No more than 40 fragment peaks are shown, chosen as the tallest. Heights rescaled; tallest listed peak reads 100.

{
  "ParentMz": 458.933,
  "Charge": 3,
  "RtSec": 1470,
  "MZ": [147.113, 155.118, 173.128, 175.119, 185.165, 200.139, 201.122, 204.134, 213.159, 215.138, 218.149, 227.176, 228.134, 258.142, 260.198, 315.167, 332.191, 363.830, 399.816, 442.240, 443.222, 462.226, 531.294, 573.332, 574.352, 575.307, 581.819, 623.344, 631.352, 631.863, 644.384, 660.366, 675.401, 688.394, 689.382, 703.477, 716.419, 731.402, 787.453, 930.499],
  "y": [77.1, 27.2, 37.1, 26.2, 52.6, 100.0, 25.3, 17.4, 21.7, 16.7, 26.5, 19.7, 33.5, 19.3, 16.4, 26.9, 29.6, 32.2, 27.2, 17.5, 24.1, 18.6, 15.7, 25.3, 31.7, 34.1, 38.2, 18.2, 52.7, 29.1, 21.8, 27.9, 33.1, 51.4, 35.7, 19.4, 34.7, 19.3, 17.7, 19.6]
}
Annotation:
ion	m/z
y1	147.113
a2	185.165
y2-H2O	200.139
y2-NH3	201.122
b2	213.159
y2	218.149
y3-NH3	315.167
y3	332.191
y4-H2O	442.240
y4-NH3	443.222
y5	573.332
y10++	581.819
y11++	631.352
b5	644.384
y6	660.366
y7	731.402
Possible peptides:
#1 IVRFQASLQNAK (prob. 0.99)
Elemental formula: C61H103N19O17
Monoisotopic mass: 1373.7779 Da
Intensity explained: 48%
Bond coverage: 8 of 11
Neutral mass: 1373.777 Da
Stretches of unproven order: R3-Q5, L8-Q9

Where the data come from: The study asks how the CCCH zinc finger protein MD3 controls male gametocyte development in Plasmodium falciparum. Proximity labelling (BioID) of MD3 in gametocytes, followed by mass spectrometry of the biotinylated proteins, was used to map its interaction network. Sample details: organism: Plasmodium falciparum. Peptides were generated by digestion with trypsin. Ion dissociation was performed by HCD.